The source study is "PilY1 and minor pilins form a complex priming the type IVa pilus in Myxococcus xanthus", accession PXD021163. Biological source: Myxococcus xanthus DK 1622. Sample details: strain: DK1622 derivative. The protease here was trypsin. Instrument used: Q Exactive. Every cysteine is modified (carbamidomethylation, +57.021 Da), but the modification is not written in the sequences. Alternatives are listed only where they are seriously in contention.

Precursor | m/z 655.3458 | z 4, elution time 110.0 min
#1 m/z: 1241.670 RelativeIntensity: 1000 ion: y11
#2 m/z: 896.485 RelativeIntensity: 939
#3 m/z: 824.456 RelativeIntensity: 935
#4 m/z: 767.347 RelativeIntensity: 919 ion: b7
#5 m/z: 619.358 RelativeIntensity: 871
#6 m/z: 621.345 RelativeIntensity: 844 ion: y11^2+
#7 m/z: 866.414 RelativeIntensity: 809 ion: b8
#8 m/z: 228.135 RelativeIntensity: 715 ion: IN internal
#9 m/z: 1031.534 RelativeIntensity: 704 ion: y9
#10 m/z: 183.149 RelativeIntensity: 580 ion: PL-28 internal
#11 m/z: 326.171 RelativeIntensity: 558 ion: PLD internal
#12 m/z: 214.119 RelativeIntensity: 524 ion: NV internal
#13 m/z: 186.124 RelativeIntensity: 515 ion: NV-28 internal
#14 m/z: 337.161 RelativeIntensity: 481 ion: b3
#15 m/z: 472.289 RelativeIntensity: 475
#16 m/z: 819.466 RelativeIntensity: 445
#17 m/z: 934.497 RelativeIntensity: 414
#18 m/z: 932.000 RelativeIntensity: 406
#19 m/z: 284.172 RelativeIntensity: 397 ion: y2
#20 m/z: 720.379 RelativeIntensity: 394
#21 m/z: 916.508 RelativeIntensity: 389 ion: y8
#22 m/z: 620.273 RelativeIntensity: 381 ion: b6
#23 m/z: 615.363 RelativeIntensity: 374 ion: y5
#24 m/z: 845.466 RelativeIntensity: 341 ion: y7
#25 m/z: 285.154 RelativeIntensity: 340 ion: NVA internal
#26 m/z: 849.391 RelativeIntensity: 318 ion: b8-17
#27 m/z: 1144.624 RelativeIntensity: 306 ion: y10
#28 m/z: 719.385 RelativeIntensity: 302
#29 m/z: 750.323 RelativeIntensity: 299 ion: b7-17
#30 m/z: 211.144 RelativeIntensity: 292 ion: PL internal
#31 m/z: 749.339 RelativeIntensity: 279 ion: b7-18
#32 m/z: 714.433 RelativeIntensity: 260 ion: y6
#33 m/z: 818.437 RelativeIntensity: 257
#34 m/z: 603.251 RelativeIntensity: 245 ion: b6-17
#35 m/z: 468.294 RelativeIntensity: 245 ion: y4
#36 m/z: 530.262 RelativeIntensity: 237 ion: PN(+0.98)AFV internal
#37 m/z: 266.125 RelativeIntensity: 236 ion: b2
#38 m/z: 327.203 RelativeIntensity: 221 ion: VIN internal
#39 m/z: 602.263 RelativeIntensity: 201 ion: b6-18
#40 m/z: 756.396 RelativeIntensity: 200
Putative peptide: QHAPN(+0.98)AFVINVANPLDAMVFALHK
Match confidence: 95%
Mods: deamidation on N5 | Formula: C120H184N32O32S | Theoretical neutral mass: 2617.3475 Da | Precursor mass error: +2.5 ppm | Bonds covered: 14 of 23 | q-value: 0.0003 | Source protein: Malate dehydrogenase (mdh, Q6ZZC6) | Protein positions: 114-137 | Species: Myxococcus xanthus | Precursor neutral mass: 2617.354 Da